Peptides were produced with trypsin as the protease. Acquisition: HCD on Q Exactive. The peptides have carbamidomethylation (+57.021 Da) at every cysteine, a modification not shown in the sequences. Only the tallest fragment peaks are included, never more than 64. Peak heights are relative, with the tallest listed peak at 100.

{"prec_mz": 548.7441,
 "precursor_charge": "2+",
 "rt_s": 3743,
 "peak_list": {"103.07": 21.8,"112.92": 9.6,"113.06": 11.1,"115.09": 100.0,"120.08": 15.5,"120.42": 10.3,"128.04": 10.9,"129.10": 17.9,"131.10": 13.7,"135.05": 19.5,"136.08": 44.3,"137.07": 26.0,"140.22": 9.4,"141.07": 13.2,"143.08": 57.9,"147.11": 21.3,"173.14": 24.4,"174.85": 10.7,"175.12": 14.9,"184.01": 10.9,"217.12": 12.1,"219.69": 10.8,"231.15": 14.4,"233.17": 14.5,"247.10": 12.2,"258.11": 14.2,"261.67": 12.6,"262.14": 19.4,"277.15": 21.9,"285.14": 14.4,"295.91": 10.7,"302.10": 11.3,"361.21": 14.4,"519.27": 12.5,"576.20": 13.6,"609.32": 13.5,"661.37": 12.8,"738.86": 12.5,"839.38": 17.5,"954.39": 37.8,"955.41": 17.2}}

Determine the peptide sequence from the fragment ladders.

Precursor m/z = 548.7441, charge = 2+, neutral mass = 1095.474 Da.

y series (read from the C-terminus; start 19.018, water plus a proton):
y1 147.11: +128.09 = K
y2 262.14: +115.03 = D
y3 361.21: +99.07 = V
y5 609.32: +248.11 = a gap that fits F + T (order open)
y7 839.38: +230.06 = a mass that would fit D + D
y8 954.39: +115.01 = D
The gap from the last y ion to the whole peptide (MH+) is 142.09, which corresponds to a mass that would fit A + A

b series from the N-terminal end, starting value H+ (1.007):
b2 143.08: +142.07 = a mass that would fit A + A
b3 258.11: +115.03 = D

Reading, N- to C-terminus: <gap 142.07>D<gap 230.06><gap 248.11>VDK (unresolved stretches are given as masses).

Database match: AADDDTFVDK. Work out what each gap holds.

AA accounts for the 142.07 gap (calc. 142.074).
DD accounts for the 230.06 gap (calc. 230.054).
TF accounts for the 248.11 gap (calc. 248.116).
Total: 1095.472 Da calculated, 1095.474 Da from the precursor.

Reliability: confident
Matched peaks: y1 147.11, y2 262.14, y3 361.21, y5 609.32, y7 839.38, y8 954.39, b2 143.08, b3 258.11, y1-H2O 129.10, a2 115.09, internal ADD 302.10, immonium F 120.08